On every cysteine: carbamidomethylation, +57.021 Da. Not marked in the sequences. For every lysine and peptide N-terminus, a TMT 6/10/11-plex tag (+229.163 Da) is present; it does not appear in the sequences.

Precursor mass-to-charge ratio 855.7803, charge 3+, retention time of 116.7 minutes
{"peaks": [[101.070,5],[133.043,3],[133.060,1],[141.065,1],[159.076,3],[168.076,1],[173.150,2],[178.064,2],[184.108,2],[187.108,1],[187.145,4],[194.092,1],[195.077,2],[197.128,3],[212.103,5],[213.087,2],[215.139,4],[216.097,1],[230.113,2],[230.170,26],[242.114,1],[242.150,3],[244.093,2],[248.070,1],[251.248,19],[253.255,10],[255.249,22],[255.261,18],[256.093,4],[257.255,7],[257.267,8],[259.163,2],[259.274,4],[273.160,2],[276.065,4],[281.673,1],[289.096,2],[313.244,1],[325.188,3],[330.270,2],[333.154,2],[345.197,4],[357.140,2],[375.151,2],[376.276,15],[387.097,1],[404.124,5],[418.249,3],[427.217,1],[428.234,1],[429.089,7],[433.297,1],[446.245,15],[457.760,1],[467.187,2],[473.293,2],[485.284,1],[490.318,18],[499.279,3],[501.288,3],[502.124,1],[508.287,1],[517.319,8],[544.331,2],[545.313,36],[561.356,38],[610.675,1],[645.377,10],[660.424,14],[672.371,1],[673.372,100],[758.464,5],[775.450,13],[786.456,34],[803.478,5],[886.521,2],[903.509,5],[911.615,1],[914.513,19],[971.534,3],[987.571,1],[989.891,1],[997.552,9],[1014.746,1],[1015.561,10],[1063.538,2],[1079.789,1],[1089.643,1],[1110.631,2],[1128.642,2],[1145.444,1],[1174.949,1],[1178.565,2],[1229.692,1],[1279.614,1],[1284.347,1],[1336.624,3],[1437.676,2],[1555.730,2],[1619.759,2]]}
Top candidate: DTVQIQTLTGTDCQDVANK, almost certain, 99%
Intensity explained: 73%
Protein: Fibrinogen gamma chain (A0A3Q2FUE5)
Protein positions: 161-179
Precursor neutral mass: 2564.319 Da
Order not shown by the fragments: none
Annotated peaks:
101.070 → imm Q
133.043 → imm C(cam)
141.065 → internal-TG-H2O
159.076 → internal-TG
187.145 → internal-TL-CO
197.128 → internal-TL-H2O
212.103 → internal-QT-H2O
215.139 → internal-TL
216.097 → internal-QD-CO
230.113 → internal-QT
230.170 → tag ion
242.150 → internal-QI
244.093 → internal-QD
248.070 → internal-DC-CO
276.065 → internal-DC
289.096 → internal-CQ
345.197 → b1
375.151 → internal-TGTD
376.276 → y1
404.124 → internal-DCQ
418.249 → a2
428.234 → b2-H2O
446.245 → b2
473.293 → y2-NH3
490.318 → y2
517.319 → a3
544.331 → y3-NH3
545.313 → b3
561.356 → y3
645.377 → a4
660.424 → y4
673.372 → b4
758.464 → a5
775.450 → y5
786.456 → b5
886.521 → a6
903.509 → y6
914.513 → b6
987.571 → a7
997.552 → b7-H2O
1015.561 → b7
1063.538 → y7
1110.631 → b8-H2O
1128.642 → b8
1178.565 → y8
1229.692 → b9
1279.614 → y9
1336.624 → y10
1437.676 → y11

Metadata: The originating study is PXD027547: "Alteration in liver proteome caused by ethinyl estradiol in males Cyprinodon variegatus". Sample species: Cyprinodon variegatus. Sample details: run type: fraction series; material: liver; sex: male; TMT mix: 5 ethinyl estradiol 100 ng/L pools and 5 solvent control (DMSO) pools; time: 7 days exposure. Protein digestion was performed with trypsin. Data acquired on LTQ Orbitrap Elite.